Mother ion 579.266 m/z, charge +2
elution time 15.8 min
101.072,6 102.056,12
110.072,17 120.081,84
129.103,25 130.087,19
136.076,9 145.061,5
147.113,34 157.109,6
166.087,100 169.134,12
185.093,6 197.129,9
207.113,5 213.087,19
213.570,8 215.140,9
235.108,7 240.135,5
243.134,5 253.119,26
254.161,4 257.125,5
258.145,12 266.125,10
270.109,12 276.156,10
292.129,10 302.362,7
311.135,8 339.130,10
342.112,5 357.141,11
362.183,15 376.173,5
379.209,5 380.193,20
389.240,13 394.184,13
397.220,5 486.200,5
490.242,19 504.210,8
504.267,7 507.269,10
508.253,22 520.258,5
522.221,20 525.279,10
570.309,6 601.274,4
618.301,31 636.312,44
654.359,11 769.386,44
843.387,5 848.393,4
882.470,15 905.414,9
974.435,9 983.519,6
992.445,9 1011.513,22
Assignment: EIHQQPDGSF
Certainty: high
Modifications: none; Matched intensity: 62%; Precursor neutral mass: 1156.517 Da; Stretches of unproven order: E1-I2, P6-D7
Peak identities:
101.072,6(imm Q) 102.056,12(a1)
110.072,17(imm H) 120.081,84(imm F)
129.103,25(?) 130.087,19(?)
136.076,9(?) 145.061,5(int(GS))
147.113,34(?) 157.109,6(?)
166.087,100(y1) 169.134,12(?)
185.093,6(int(PD-CO)) 197.129,9(?)
207.113,5(?) 213.087,19(int(PD))
213.570,8(?) 215.140,9(a2)
235.108,7(y2-H2O) 240.135,5(?)
243.134,5(b2) 253.119,26(y2)
254.161,4(?) 257.125,5(int(QQ))
258.145,12(?) 266.125,10(int(HQ))
270.109,12(int(PDG)) 276.156,10(?)
292.129,10(y3-H2O) 302.362,7(?)
311.135,8(?) 339.130,10(?)
342.112,5(?) 357.141,11(int(PDGS))
362.183,15(b3-H2O) 376.173,5(?)
379.209,5(int(IHQ)) 380.193,20(b3)
389.240,13(?) 394.184,13(int(HQQ))
397.220,5(?) 486.200,5(?)
490.242,19(b4-H2O) 504.210,8(y5-H2O)
504.267,7(?) 507.269,10(int(IHQQ))
508.253,22(b4) 520.258,5(?)
522.221,20(y5) 525.279,10(?)
570.309,6(?) 601.274,4(?)
618.301,31(b5-H2O) 636.312,44(b5)
654.359,11(?) 769.386,44(?)
843.387,5(?) 848.393,4(b7)
882.470,15(?) 905.414,9(b8)
974.435,9(b9-H2O) 983.519,6(?)
992.445,9(b9) 1011.513,22(?)

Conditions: Biological source: Legionella pneumophila. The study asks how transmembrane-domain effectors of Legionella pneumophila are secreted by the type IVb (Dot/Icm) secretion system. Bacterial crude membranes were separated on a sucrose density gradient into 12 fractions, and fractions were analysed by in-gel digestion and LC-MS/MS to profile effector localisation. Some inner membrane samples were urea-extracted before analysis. The protease here was trypsin. The peptide ions were fragmented by HCD; the mass spectrometer was Q Exactive.